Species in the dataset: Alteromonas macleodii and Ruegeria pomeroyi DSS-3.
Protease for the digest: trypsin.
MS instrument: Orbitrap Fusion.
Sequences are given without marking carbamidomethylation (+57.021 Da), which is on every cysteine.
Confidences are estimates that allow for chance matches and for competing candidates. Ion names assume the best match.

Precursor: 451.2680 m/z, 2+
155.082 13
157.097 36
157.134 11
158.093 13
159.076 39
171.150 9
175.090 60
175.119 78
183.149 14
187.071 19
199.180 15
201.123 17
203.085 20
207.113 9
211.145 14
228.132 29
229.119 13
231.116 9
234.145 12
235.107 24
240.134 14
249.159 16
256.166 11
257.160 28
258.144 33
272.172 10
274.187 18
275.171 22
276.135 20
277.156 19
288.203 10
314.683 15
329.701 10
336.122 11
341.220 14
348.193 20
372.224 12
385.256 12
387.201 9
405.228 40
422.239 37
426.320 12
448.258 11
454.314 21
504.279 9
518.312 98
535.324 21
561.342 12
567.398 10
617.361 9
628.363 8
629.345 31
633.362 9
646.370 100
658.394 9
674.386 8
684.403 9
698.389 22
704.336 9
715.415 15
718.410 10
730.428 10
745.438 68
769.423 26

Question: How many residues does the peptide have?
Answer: A total of 8 residues.

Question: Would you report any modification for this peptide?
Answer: Modifications to report: none.

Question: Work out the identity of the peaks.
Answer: {"y1": 175.119, "y2": 274.187, "y3": 405.228, "y4": 518.312, "y5": 646.370, "y6": 745.438, "b2": 157.097, "b3": 256.166, "y1-NH3": 158.093, "y2-NH3": 257.160, "y5-NH3": 629.345, "int(VQL)": 341.220}

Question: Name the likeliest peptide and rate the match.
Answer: GVVQLMVR (0.99)
Probable co-eluting peptide: MAYLFQK [z=2] - b2 203.085, y2 275.171, y3 422.239, y4 535.324, y5 698.389, y6 769.423